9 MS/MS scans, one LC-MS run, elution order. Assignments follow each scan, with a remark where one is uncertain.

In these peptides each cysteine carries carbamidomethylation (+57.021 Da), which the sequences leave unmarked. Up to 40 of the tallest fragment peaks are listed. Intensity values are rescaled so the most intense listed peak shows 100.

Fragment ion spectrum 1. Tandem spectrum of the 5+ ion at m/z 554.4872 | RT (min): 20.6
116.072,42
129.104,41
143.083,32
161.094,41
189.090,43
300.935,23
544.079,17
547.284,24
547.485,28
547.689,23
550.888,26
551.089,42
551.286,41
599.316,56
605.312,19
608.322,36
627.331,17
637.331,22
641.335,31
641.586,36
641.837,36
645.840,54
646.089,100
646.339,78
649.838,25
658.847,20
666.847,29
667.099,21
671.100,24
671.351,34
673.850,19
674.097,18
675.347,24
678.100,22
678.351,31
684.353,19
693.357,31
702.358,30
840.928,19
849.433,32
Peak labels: no ion series assigned
Best match: no reliable match
Neutral mass: 2767.400 Da

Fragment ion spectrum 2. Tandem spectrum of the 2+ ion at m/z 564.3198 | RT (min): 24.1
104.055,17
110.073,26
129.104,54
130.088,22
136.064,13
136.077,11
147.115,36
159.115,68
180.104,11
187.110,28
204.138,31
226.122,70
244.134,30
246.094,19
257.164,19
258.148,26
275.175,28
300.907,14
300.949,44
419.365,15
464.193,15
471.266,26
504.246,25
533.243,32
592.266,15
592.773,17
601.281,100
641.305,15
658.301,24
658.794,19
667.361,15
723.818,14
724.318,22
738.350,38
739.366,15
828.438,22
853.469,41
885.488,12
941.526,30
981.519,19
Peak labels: 129.104 = y1-H2O, 130.088 = y1-NH3, 147.115 = y1, 159.115 = a2, 187.110 = b2, 257.164 = b5^2, 258.148 = y2-NH3, 275.175 = y2, 471.266 = y8^2, 828.438 = y7, 853.469 = b8, 941.526 = y8, 981.519 = b9
Best match: SVIGRPQN[+0.9840]QK - 85%; another sequence or form - 15%
Precursor error: +13.8 ppm; Neutral mass: 1126.625 Da

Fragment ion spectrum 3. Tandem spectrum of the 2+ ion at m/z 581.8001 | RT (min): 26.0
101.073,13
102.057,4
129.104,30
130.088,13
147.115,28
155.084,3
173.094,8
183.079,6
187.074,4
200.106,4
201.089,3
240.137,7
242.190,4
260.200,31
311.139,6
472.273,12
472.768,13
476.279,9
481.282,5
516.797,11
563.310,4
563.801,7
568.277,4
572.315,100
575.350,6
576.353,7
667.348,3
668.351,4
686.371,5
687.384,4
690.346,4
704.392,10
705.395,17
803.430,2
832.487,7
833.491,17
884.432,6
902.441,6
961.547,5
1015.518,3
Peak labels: 130.088 = y1-NH3, 147.115 = y1, 187.074 = b2, 690.346 = y6, 803.430 = y7
Best match: GEATLTENQAK as its M+1 isotope - 70%; another sequence or form - 30%
Neutral mass: 1161.586 Da (M+1 peak)

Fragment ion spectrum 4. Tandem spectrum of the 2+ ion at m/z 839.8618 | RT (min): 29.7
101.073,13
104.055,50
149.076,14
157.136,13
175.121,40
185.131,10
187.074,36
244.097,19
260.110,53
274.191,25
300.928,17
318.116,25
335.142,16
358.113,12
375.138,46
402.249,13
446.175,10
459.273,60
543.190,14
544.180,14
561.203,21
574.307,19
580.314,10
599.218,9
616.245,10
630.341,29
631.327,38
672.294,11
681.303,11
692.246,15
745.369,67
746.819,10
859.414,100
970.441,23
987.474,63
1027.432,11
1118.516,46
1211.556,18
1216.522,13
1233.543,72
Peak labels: 101.073 = Q immonium, 104.055 = M immonium, 175.121 = y1, 187.074 = b2, 244.097 = int QD, 260.110 = int MQ, 274.191 = y2, 318.116 = b3, 375.138 = int MQD, 402.249 = y3, 446.175 = b4, 459.273 = y4, 543.190 = b5-H2O, 544.180 = b5-NH3, 561.203 = b5, 574.307 = y5, 631.327 = y6, 672.294 = y12-H2O^2, 681.303 = y12^2, 692.246 = b6, 745.369 = y7, 859.414 = y8, 970.441 = y9-NH3, 987.474 = y9, 1118.516 = y10, 1216.522 = y11-NH3, 1233.543 = y11
Best match: GEMQDMQNNGN[+0.9840]GQVR - 90%; GEMQDMQNN[+0.9840]GNGQVR - 5%
The doubt is over which residue is modified.
Precursor error: +15.2 ppm; Neutral mass: 1677.709 Da

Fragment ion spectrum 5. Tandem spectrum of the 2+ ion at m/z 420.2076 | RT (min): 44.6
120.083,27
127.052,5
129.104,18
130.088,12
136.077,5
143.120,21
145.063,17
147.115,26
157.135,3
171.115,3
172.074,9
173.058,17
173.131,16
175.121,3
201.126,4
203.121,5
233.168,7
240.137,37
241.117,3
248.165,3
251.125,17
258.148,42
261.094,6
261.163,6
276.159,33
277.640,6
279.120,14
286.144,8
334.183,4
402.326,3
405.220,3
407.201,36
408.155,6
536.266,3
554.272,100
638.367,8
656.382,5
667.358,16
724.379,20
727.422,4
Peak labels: 120.083 = F immonium, 129.104 = y1-H2O, 130.088 = y1-NH3, 143.120 = int GI-CO, 145.063 = a2, 147.115 = y1, 171.115 = int GI, 173.058 = b2, 233.168 = int IF-CO, 251.125 = int FM-CO, 258.148 = a3, 261.094 = int ME, 261.163 = int IF, 276.159 = y2, 277.640 = y4^2, 279.120 = int FM, 286.144 = b3, 334.183 = y5^2, 407.201 = y3, 536.266 = y4-H2O, 554.272 = y4, 667.358 = y5, 724.379 = y6
Best match: N[+0.9840]GIFMEK - 99%
Precursor error: +13.3 ppm; Neutral mass: 838.401 Da

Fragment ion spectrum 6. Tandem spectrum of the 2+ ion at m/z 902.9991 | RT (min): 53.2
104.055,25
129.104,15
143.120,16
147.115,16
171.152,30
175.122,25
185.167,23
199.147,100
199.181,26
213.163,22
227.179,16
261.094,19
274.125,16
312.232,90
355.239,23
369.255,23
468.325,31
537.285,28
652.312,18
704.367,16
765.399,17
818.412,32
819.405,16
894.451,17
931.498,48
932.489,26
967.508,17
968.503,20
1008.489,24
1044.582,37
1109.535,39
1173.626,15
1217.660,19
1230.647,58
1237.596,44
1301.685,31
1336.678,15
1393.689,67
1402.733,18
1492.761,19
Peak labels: 171.152 = a2, 175.122 = y1, 185.167 = int VI-CO, 199.147 = b2, 213.163 = int VI, 312.232 = b3, 369.255 = int VIVG, 468.325 = b5, 537.285 = y4, 652.312 = y5, 765.399 = y6, 894.451 = y7, 1008.489 = y8, 1109.535 = y9, 1237.596 = y10, 1336.678 = y11, 1393.689 = y12, 1492.761 = y13
Best match: VVIVGVQTNELDTNFR as its M+1 isotope - 99%
Neutral mass: 1803.984 Da (M+1 peak)

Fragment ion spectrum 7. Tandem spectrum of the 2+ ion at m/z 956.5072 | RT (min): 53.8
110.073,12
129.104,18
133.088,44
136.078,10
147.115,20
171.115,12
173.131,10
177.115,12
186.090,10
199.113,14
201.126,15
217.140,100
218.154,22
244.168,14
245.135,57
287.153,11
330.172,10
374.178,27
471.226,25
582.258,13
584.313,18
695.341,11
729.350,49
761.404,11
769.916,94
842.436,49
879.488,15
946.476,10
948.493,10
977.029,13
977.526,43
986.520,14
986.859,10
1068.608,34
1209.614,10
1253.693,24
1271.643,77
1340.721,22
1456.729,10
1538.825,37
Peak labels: 129.104 = y1-H2O, 147.115 = y1, 186.090 = int GQ, 201.126 = y2-NH3, 217.140 = a2, 218.154 = y2, 245.135 = b2, 374.178 = b3, 471.226 = int PTSGQ, 584.313 = int PTSGQI, 729.350 = y7, 761.404 = y15-NH3^2, 769.916 = y15^2, 842.436 = y8, 1068.608 = y10, 1253.693 = y12, 1340.721 = y13, 1538.825 = y15
Best match: MIEPTSGQILIN[-17.0265]GEDIAK - 70%; another sequence or form - 30%
Neutral mass: 1911.000 Da

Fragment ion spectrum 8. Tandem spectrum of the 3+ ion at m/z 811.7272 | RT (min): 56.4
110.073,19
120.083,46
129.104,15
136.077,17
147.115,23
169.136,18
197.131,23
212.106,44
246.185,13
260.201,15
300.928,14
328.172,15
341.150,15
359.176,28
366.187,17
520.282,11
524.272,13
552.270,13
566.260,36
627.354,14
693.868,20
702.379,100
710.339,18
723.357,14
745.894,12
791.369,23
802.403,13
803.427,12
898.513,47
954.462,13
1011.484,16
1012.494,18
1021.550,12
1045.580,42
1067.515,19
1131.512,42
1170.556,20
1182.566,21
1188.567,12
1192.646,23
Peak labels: 110.073 = H immonium, 120.083 = F immonium, 129.104 = y1-H2O, 147.115 = y1, 246.185 = y2, 341.150 = int PDQ, 524.272 = int LIHC, 566.260 = y10^2, 710.339 = b6, 791.369 = y7, 954.462 = b8, 1067.515 = y10-CH4SO, 1131.512 = y10, 1170.556 = b10-H2O, 1188.567 = b10
Best match: ADLIHCPFFSLPDQPM[+15.9949]DGEVK as its M+1 isotope - 90%
Neutral mass: 2432.160 Da (M+1 peak)

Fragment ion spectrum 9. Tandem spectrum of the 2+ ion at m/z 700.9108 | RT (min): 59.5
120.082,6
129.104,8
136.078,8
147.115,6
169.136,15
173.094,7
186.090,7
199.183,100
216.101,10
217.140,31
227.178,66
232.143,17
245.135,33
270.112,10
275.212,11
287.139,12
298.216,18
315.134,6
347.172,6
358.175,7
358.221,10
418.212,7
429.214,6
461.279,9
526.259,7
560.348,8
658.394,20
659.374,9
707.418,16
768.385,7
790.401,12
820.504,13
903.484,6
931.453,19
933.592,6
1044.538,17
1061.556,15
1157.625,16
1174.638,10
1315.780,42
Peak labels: 199.183 = a2, 227.178 = b2, 232.143 = y2, 347.172 = y3, 418.212 = y4, 790.401 = y7, 903.484 = y8, 1061.556 = y10, 1174.638 = y11
Best match: ILIGTLMQIAN[+0.9840]GR - 98%
Precursor error: +15.2 ppm; Neutral mass: 1399.807 Da

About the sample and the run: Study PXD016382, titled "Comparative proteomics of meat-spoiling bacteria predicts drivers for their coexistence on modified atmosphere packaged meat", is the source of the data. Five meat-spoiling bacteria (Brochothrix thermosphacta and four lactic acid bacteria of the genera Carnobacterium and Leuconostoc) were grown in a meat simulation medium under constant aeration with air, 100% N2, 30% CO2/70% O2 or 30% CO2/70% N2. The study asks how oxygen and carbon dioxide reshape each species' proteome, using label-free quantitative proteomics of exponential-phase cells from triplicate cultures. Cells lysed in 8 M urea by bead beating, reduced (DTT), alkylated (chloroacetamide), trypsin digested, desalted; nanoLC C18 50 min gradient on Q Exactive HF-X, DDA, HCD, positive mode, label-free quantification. The sample: material: bacterial cells; medium: meat simulation medium; time: exponential growth phase. Cleaved with trypsin. Recorded with HCD fragmentation (instrument: Q Exactive HF-X).